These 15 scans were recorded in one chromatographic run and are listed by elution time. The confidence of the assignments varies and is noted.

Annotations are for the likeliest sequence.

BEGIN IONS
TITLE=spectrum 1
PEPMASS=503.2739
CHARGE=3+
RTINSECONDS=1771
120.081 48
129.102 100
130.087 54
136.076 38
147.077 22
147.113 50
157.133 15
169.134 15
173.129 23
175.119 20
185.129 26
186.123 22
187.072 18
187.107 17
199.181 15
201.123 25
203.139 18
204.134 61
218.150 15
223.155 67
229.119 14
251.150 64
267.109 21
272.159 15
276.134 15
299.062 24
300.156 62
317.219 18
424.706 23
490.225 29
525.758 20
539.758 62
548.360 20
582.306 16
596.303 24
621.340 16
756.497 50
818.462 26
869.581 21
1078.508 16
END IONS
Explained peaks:
129.10: y1-H2O
539.76: b9++
204.13: y2
130.09: y1-NH3
147.11: y1
490.23: b8++
596.30: b10++
424.71: b7++
186.12: y2-H2O
267.11: b2
317.22: y3
187.11: y2-NH3
1078.51: b9
Ranked matches:
1) HENVRPDMVLLGK, very high, 99%

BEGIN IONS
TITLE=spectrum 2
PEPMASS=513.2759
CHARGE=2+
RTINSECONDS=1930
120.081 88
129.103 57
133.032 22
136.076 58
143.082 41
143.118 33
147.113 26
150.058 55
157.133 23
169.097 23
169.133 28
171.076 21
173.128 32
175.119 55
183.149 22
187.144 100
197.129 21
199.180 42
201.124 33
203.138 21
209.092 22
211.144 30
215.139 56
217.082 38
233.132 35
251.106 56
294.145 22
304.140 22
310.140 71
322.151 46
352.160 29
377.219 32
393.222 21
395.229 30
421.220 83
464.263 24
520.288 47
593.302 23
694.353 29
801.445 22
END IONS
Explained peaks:
251.11: y2
150.06: y1
143.08: b2
Ranked matches:
1) AALPSHVVTM, low, 50%

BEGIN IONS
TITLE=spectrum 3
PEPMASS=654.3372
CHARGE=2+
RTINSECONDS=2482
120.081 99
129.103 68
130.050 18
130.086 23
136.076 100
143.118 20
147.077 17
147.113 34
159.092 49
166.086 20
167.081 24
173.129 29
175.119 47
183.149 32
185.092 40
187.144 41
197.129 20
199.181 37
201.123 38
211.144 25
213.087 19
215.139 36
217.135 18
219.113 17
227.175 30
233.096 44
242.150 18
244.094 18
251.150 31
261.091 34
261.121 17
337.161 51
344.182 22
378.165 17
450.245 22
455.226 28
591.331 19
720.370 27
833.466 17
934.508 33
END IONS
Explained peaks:
129.10: y1-H2O
233.10: a2
147.11: y1
261.09: b2
934.51: y8
720.37: y6
130.09: y1-NH3
591.33: y5
833.47: y7
Ranked matches:
1) EMITLETTLEK, high, 90%

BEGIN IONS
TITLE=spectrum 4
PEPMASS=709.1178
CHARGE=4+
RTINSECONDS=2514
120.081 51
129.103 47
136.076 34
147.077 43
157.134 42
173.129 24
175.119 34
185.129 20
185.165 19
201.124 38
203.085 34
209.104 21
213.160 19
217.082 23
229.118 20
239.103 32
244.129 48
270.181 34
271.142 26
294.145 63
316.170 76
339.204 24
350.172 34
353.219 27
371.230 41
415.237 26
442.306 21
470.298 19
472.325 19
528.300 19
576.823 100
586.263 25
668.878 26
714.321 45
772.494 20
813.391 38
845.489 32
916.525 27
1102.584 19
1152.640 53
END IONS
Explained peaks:
576.82: y11++
1152.64: y11
714.32: b6
813.39: b7
175.12: y1
136.08: immonium Y
271.14: int GNV
586.26: b5
209.10: b2
472.33: y4
528.30: y10++
Ranked matches:
1) AHYDVQVIDEQGNVLPPGKEGDIAIR, high, 90%

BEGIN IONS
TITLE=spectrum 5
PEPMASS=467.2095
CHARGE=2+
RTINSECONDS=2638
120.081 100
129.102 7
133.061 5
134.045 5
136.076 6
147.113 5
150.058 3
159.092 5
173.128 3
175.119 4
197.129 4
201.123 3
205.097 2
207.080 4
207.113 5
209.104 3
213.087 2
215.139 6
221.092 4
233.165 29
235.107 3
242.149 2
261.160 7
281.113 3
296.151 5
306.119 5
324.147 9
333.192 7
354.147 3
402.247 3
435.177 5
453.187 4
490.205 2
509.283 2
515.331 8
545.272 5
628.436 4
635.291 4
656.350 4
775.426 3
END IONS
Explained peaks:
120.08: immonium F
324.15: b2
207.11: int SF-CO
134.05: y1
296.15: a2
435.18: b3-H2O
159.09: immonium W
635.29: b5-H2O
453.19: b3
201.12: int IS
173.13: int IS-CO
281.11: y2
235.11: int SF
Ranked matches:
1) HWEISFD, low, 40%

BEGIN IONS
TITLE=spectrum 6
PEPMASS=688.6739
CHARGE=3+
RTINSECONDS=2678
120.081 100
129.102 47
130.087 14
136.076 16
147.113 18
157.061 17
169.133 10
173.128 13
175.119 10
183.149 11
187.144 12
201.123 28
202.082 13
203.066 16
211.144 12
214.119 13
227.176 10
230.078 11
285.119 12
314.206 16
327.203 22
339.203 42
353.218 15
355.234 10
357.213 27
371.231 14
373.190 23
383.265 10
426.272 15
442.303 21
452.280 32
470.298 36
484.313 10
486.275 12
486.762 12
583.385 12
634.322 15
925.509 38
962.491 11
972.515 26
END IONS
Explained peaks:
120.08: immonium F
129.10: y1-H2O
339.20: int PGAI
357.21: y3-NH3
972.52: y9
373.19: int GAIM
147.11: y1
203.07: b2
634.32: y5
130.09: y1-NH3
486.76: y9++
Ranked matches:
1) SDFGGTGGGKLDPGAIMEQVK, low, 60%

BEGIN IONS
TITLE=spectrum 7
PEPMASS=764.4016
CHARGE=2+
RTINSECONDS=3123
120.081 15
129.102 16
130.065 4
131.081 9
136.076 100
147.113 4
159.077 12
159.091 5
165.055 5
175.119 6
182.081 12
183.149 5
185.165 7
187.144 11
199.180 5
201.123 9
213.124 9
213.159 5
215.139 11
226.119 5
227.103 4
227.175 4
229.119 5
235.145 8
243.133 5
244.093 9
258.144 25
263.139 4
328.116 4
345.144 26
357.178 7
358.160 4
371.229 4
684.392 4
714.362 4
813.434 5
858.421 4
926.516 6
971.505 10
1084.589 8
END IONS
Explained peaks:
136.08: immonium Y
345.14: y2
258.14: b3
182.08: y1
159.08: b2
215.14: int LE-CO
971.51: b9
131.08: a2
235.15: int VY-CO
1084.59: b10
185.17: int VL-CO
243.13: int LE
199.18: int LL-CO
213.16: int VL
858.42: b8
263.14: int VY
371.23: b4
227.18: int LL
358.16: int LED
Ranked matches:
1) SAVLEDDKLLVYY, very high, 99%

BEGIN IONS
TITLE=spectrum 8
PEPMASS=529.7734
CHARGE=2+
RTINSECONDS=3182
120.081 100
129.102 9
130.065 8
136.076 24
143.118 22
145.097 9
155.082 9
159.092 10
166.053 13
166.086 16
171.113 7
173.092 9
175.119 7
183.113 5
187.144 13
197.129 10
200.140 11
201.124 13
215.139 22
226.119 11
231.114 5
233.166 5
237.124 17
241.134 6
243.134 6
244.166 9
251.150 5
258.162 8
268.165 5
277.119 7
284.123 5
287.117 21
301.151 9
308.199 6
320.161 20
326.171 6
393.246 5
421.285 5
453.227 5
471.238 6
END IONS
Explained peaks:
215.14: a2
287.12: y2
326.17: b3-H2O
243.13: b2
471.24: y4
453.23: y4-H2O
Ranked matches:
1) ELTLMALHM, moderate, 65%

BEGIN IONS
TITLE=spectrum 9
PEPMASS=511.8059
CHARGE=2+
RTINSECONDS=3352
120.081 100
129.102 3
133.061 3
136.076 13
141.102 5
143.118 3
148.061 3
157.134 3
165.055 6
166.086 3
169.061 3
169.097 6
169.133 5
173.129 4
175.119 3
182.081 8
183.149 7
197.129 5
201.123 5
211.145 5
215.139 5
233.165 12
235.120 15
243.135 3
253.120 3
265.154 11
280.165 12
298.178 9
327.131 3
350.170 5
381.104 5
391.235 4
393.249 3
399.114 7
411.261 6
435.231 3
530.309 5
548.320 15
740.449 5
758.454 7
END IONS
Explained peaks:
120.08: immonium F
235.12: b2
548.32: b5
280.17: int PSL-H2O
265.15: y2
298.18: int PSL
183.15: int IP-CO
758.45: b7
411.26: int PSLI
740.45: b7-H2O
211.15: int IP
201.12: int SL
530.31: b5-H2O
173.13: int SL-CO
435.23: b4
Ranked matches:
1) HPSLIPLFV, high, 95%

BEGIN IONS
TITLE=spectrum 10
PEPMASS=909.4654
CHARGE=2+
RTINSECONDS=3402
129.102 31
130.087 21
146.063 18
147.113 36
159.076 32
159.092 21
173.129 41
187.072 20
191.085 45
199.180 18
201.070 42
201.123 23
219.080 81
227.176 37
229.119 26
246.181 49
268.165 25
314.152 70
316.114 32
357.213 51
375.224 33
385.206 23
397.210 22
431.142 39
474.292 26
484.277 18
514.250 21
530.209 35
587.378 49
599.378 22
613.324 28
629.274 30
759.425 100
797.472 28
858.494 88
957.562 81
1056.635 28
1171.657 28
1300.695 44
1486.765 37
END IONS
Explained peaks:
759.43: y7
858.49: y8
957.56: y9
219.08: b2
314.15: b3-H2O
357.21: y3-H2O
587.38: y5
246.18: y2
191.09: a2
1300.70: y12
201.07: b2-H2O
173.13: int SI-CO
431.14: int N[Deamidated]AED
1486.77: y14
147.11: y1
375.22: y3
316.11: int N[Deamidated]AE
159.08: int N[Deamidated]A-CO
129.10: y1-H2O
1056.64: y10
1171.66: y11
474.29: y4
229.12: int IN[Deamidated]
201.12: int SI
385.21: int VGDL
130.09: y1-NH3
187.07: int N[Deamidated]A
Ranked matches:
1) MSIN[Deamidated]AEDVVVGDLVEVK, very high, 98%

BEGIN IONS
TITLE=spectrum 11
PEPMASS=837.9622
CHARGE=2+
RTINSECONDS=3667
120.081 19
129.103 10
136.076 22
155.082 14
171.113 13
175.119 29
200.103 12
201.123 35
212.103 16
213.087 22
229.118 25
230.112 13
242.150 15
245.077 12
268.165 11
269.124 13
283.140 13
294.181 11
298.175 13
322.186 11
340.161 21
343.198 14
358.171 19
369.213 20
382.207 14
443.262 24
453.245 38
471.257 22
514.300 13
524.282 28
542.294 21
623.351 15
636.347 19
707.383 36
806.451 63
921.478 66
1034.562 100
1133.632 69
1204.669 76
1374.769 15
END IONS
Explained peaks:
1034.56: y9
1204.67: y11
1133.63: y10
921.48: y8
806.45: y7
453.25: b6-H2O
707.38: y6
201.12: int ID-CO
175.12: y1
524.28: b7-H2O
229.12: int ID
443.26: a6
471.26: b6
340.16: b5-H2O
542.29: b7
120.08: immonium F
636.35: y5
358.17: b5
212.10: int GAT-H2O
1374.77: y13
242.15: int GLA
623.35: b8-H2O
343.20: int ATGL
514.30: a7
171.11: int GL
230.11: int GAT
283.14: b4-H2O
200.10: b3
322.19: y2
Ranked matches:
1) AGATGLAVIDVATNVFR, very high, 99%

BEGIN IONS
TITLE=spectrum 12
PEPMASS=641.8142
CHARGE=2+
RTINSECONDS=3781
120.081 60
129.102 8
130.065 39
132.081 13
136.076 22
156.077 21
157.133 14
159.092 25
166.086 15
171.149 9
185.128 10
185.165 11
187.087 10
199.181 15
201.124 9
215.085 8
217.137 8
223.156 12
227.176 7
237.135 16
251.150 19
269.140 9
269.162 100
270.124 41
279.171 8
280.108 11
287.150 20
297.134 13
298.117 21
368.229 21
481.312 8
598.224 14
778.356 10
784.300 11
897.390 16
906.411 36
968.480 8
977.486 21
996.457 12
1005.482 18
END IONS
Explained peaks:
269.16: y2
159.09: immonium W
298.12: b2-NH3
368.23: y3
287.15: a2
251.15: y2-H2O
897.39: b7-H2O
598.22: b5-H2O
297.13: b2-H2O
996.46: b8-H2O
784.30: b6-H2O
481.31: y4
968.48: y8
Ranked matches:
1) QWADDWLVHL, high, 90%

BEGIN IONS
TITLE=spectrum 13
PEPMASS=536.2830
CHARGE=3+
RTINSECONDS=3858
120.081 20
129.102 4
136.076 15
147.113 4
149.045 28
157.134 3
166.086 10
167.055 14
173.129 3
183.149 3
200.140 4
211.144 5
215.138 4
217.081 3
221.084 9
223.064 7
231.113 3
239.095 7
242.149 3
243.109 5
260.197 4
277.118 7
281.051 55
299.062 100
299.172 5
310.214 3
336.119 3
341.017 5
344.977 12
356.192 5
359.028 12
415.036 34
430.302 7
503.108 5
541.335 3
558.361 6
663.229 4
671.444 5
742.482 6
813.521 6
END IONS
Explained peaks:
136.08: immonium Y
430.30: y4
813.52: y8
558.36: y5
742.48: y7
671.44: y6
663.23: b6-H2O
260.20: y2
147.11: y1
129.10: y1-H2O
541.34: y5-NH3
217.08: a2
Ranked matches:
1) EDYGDTLAAIQGLLK, high, 90%

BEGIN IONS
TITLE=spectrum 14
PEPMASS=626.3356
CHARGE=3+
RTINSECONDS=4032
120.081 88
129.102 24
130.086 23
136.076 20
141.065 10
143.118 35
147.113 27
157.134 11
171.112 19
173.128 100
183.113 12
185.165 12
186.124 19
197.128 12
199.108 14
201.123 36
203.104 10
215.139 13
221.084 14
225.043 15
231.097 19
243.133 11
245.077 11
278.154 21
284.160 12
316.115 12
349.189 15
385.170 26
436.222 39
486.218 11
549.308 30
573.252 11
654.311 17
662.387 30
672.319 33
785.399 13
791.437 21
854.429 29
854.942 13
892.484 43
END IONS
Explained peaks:
173.13: int IS-CO
892.48: y8
436.22: y4
201.12: int IS
672.32: b7
549.31: y5
662.39: y6
854.43: b9-H2O
147.11: y1
385.17: int PTGE
129.10: y1-H2O
130.09: y1-NH3
278.15: y2
791.44: y7
231.10: int TE
171.11: a2
654.31: b7-H2O
349.19: y3
199.11: b2
215.14: int IT
785.40: b8
183.11: int IS-H2O
197.13: int IT-H2O
573.25: b6
486.22: b5
243.13: int EL
203.10: int TE-CO
Ranked matches:
1) TPTGESVISITELISAMK, very high, 99%

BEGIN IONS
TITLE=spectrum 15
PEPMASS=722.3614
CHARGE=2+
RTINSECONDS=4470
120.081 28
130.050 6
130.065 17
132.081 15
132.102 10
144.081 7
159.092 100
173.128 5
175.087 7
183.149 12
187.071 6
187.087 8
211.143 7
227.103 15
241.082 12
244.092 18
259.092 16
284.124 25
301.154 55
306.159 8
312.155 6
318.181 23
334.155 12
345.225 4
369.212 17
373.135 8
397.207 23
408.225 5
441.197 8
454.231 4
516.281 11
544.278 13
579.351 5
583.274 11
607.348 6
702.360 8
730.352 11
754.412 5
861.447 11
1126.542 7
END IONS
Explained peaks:
159.09: immonium W
120.08: immonium F
284.12: int PEG
318.18: y2
397.21: int LPEG
244.09: b3
544.28: int PEGLF
730.35: int PEGLFW
861.45: y7
583.27: b6
132.10: y1
373.14: b4
1126.54: b11
607.35: int PLPEGL
Ranked matches:
1) GGEEPLPEGLFWL, high, 85%

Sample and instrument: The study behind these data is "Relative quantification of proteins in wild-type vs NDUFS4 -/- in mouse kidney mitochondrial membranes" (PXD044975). Species: Mus musculus. Conditions of this sample: material: kidney mitochondrial membranes; genotype: Ndufs4 knockout (-/-); health: Leigh syndrome model; time: age 4-5 weeks. Protease used: trypsin. Spectra were acquired by HCD fragmentation; the instrument was Q Exactive HF.